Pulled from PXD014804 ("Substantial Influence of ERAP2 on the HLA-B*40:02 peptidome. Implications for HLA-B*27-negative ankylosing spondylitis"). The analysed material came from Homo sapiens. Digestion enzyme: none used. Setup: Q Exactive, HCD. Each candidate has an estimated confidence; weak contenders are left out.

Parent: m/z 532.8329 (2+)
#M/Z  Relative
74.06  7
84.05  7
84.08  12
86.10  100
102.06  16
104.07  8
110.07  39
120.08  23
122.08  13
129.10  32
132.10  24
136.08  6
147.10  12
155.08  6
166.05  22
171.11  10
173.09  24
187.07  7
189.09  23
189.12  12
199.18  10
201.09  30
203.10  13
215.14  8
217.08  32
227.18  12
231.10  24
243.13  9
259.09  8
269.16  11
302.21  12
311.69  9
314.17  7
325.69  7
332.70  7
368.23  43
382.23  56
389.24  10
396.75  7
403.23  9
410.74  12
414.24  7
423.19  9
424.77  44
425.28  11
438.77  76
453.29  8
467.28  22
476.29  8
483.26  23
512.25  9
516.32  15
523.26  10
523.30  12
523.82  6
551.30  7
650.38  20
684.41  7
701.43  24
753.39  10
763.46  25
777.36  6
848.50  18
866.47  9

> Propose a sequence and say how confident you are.
REKHVLLGL (high)

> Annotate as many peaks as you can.
86.10 is imm L/I, 438.77 is b7++, 382.23 is b6++, 110.07 is imm H, 763.46 is b6, 132.10 is y1, 467.28 is b8++, 650.38 is b5, 102.06 is imm E, 84.08 is imm K-NH3, 189.12 is y2, 302.21 is y3, 171.11 is y2-H2O, 325.69 is b5++, 551.30 is b4, 84.05 is imm E-H2O, 414.24 is b3, 523.82 is prec-H2O++
Apparently also in the isolation window: SEFGKLERV (2+), giving 217.08 is b2, 403.23 is y3, 516.32 is y4, 701.43 is y6, 848.50 is y7